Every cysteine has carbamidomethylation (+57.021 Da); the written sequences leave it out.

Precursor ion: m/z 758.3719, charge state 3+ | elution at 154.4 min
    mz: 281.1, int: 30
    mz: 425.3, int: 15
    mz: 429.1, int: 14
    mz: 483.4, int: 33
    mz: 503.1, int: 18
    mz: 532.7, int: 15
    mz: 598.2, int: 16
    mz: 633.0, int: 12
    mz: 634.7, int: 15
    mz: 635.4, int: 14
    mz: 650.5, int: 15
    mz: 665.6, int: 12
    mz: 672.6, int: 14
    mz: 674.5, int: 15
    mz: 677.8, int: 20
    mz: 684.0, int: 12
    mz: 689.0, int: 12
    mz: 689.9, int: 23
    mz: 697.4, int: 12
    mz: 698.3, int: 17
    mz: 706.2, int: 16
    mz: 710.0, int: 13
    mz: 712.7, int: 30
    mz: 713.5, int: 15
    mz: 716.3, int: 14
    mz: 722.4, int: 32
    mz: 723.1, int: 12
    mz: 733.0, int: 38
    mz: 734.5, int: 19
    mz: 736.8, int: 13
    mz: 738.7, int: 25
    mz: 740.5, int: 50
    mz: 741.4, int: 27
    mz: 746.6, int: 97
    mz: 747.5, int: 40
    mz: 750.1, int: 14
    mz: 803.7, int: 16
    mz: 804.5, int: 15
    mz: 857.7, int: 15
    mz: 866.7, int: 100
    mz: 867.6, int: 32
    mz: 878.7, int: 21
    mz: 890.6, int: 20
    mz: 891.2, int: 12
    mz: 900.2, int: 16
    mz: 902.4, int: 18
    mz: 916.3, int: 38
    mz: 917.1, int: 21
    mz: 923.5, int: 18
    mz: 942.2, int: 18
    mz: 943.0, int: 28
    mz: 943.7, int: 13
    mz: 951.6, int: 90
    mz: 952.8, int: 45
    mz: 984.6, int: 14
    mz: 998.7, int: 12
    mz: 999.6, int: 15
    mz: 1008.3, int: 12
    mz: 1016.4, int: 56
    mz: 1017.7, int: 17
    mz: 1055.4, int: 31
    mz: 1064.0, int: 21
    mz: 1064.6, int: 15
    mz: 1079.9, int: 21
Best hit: ELEAVCQDVLSLLDNYLIK plus a calcium ion in place of two protons (+37.947 Da), site not determined
ID confidence: 40%
Measured neutral mass: 2272.094 Da
Annotated peaks:
    mz: 281.1, int: 30 <n/a>
    mz: 425.3, int: 15 <b(4)-H2O>
    mz: 429.1, int: 14 <n/a>
    mz: 483.4, int: 33 <n/a>
    mz: 503.1, int: 18 <n/a>
    mz: 532.7, int: 15 <n/a>
    mz: 598.2, int: 16 <b(10)++>
    mz: 633.0, int: 12 <n/a>
    mz: 634.7, int: 15 <n/a>
    mz: 635.4, int: 14 <n/a>
    mz: 650.5, int: 15 <y(5)>
    mz: 665.6, int: 12 <n/a>
    mz: 672.6, int: 14 <n/a>
    mz: 674.5, int: 15 <n/a>
    mz: 677.8, int: 20 <n/a>
    mz: 684.0, int: 12 <n/a>
    mz: 689.0, int: 12 <n/a>
    mz: 689.9, int: 23 <n/a>
    mz: 697.4, int: 12 <n/a>
    mz: 698.3, int: 17 <b(12)++>
    mz: 706.2, int: 16 <n/a>
    mz: 710.0, int: 13 <n/a>
    mz: 712.7, int: 30 <n/a>
    mz: 713.5, int: 15 <n/a>
    mz: 716.3, int: 14 <n/a>
    mz: 722.4, int: 32 <y(12)++>
    mz: 723.1, int: 12 <n/a>
    mz: 733.0, int: 38 <n/a>
    mz: 734.5, int: 19 <n/a>
    mz: 736.8, int: 13 <n/a>
    mz: 738.7, int: 25 <n/a>
    mz: 740.5, int: 50 <n/a>
    mz: 741.4, int: 27 <n/a>
    mz: 746.6, int: 97 <n/a>
    mz: 747.5, int: 40 <n/a>
    mz: 750.1, int: 14 <n/a>
    mz: 803.7, int: 16 <n/a>
    mz: 804.5, int: 15 <n/a>
    mz: 857.7, int: 15 <n/a>
    mz: 866.7, int: 100 <y(14)++>
    mz: 867.6, int: 32 <n/a>
    mz: 878.7, int: 21 <y(7)>
    mz: 890.6, int: 20 <n/a>
    mz: 891.2, int: 12 <n/a>
    mz: 900.2, int: 16 <n/a>
    mz: 902.4, int: 18 <n/a>
    mz: 916.3, int: 38 <y(15)++>
    mz: 917.1, int: 21 <n/a>
    mz: 923.5, int: 18 <n/a>
    mz: 942.2, int: 18 <n/a>
    mz: 943.0, int: 28 <n/a>
    mz: 943.7, int: 13 <n/a>
    mz: 951.6, int: 90 <y(16)++>
    mz: 952.8, int: 45 <n/a>
    mz: 984.6, int: 14 <n/a>
    mz: 998.7, int: 12 <n/a>
    mz: 999.6, int: 15 <n/a>
    mz: 1008.3, int: 12 <n/a>
    mz: 1016.4, int: 56 <y(17)++>
    mz: 1017.7, int: 17 <n/a>
    mz: 1055.4, int: 31 <n/a>
    mz: 1064.0, int: 21 <n/a>
    mz: 1064.6, int: 15 <n/a>
    mz: 1079.9, int: 21 <n/a>

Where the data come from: Species: Rattus norvegicus. Experimental condition: strain: A10 (ATCC CRL-1476); material: aortic vascular smooth muscle cells; medium: high glucose DMEM with 10% fetal bovine serum; treatment: rabbit serum control pull-down; extract: immunoprecipitate eluate. Peptides were produced with trypsin as the protease. Spectra were acquired by CID fragmentation; the instrument was LTQ Orbitrap Elite. Low-resolution MS/MS; allow 0.5 m/z on fragment masses.